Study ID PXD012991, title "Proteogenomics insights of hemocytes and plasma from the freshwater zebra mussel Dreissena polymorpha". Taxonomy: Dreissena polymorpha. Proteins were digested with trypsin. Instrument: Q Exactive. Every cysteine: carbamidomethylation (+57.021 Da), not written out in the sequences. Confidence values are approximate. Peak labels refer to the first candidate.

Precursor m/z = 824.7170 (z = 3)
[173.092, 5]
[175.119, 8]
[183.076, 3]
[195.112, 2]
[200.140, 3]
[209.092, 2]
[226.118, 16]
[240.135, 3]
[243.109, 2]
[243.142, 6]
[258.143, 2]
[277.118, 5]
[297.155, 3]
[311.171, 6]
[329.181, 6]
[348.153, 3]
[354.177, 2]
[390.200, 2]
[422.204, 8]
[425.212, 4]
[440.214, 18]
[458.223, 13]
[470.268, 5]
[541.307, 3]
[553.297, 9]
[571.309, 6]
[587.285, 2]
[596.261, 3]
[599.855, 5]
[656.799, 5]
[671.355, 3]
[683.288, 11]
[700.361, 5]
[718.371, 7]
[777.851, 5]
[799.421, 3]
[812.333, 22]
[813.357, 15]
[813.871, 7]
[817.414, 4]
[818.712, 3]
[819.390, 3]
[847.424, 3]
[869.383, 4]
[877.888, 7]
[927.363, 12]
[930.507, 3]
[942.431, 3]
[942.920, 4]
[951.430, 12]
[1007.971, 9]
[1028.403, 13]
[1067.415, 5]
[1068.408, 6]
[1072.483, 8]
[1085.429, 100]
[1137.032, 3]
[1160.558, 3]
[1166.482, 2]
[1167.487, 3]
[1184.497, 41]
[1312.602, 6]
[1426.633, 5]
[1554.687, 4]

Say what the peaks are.
175.119,y1
596.261,y4
683.288,y5
812.333,y6
927.363,y7
1028.403,y8
1085.429,y9
1184.497,y10
1312.602,y11
656.799,y11^2
1426.633,y12
1554.687,y14
777.851,y14^2
813.357,y15^2
877.888,y16^2
951.430,y17^2
1007.971,y18^2
1072.483,y19^2
329.181,b3
458.223,b4
571.309,b5
718.371,b6
847.424,b7
1160.558,b11
1067.415,y9-H2O
1068.408,y9-NH3
1166.482,y10-H2O
1167.487,y10-NH3
869.383,y16-NH3^2
942.431,y17-H2O^2
942.920,y17-NH3^2
183.076,b2-H2O
311.171,b3-H2O
440.214,b4-H2O
553.297,b5-H2O
700.361,b6-H2O
173.092,a2
818.712,parent-H2O^3
200.140,AK internal
240.135,KE-H2O internal
243.109,GAN internal
243.142,NK internal
258.143,KE internal
277.118,FE internal
348.153,FEA internal
390.200,ELF internal

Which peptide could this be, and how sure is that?
EAKELFEAGANKVGTDESCFNR [99%]

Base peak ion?
The signal at m/z 1085.429 corresponds to y9, namely the last 9 residues (GTDESCFNR), charge 1+.

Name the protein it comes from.
Annexin (DPMN_055249, A0A9D4HQH4), residues 175 to 196.